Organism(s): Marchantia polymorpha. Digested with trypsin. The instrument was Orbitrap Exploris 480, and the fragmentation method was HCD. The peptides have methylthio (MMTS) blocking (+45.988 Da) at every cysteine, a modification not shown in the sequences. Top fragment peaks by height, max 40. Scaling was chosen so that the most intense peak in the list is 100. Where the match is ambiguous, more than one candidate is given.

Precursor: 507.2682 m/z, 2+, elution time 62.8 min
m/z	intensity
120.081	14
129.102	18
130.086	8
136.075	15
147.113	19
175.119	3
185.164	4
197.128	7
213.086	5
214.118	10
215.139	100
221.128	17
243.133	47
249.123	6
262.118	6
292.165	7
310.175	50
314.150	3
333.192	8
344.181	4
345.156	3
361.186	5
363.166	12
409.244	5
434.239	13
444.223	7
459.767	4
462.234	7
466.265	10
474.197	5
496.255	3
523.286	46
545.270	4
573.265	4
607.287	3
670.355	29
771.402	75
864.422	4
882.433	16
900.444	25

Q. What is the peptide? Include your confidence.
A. LETFGGVYK
Estimated confidence: 0.99

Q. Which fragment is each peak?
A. 120.081 [Imm-F], 129.102 [y1-H2O], 130.086 [y1-NH3], 136.075 [Imm-Y], 147.113 [y1], 214.118 [int(GGV)], 215.139 [a2], 221.128 [int(TF-CO)], 243.133 [b2], 249.123 [int(TF)], 262.118 [int(FGG)], 292.165 [y2-H2O], 310.175 [y2], 344.181 [b3], 361.186 [int(FGGV)], 363.166 [int(TFGG)], 409.244 [y3], 466.265 [y4], 523.286 [y5], 670.355 [y6], 771.402 [y7], 882.433 [y8-H2O], 900.444 [y8]